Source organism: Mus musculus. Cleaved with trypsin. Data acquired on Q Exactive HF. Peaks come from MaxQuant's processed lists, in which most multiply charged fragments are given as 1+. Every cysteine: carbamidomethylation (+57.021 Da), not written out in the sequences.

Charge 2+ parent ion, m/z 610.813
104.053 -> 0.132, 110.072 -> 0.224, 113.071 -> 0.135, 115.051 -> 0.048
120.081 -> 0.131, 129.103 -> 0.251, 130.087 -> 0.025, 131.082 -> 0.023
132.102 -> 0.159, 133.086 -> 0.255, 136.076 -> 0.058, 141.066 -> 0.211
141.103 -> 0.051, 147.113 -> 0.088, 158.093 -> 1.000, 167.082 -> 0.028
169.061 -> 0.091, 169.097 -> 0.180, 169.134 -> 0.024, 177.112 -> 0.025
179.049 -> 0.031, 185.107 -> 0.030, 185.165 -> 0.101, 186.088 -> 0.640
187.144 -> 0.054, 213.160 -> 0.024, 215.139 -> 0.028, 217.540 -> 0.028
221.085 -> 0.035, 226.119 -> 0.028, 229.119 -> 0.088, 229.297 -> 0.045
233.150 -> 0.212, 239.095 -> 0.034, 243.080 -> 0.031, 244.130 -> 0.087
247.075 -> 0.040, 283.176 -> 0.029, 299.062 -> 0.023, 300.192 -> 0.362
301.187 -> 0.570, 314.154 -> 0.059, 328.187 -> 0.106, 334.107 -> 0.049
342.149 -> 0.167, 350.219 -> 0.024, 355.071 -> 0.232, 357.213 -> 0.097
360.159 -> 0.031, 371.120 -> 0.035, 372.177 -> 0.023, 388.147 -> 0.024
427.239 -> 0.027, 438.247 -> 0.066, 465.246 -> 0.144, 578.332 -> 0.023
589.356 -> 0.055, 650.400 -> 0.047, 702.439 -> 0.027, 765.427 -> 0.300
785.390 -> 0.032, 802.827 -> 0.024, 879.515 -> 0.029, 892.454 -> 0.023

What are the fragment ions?
y1+ +L = 132.102, y2+ +T = 233.150, y5+ +DKL = 589.356, y6+ +I = 702.439, b2+ +NA = 186.088, b4+ +SD = 388.147, y2-H2O+ = 215.139, b2-NH3+ = 169.061, b4-NH3+ = 371.120, a2+ = 158.093, int SDM = 334.107, int IDK = 357.213, int DMI = 360.159, M immonium = 104.053

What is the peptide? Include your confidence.
NASDMIDKLTL
Confidence: firm, 99%
Close rivals: -

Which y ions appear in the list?
y1, y2, y5 and y6.

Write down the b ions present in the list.
b2 and b4.

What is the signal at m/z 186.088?
You are looking at b2+ at m/z 186.088, which corresponds to the first 2 residues (NA), charge 1+.

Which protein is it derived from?
ATP synthase F(1) complex subunit gamma, mitochondrial (Atp5f1c, Q91VR2), residues 263 to 273.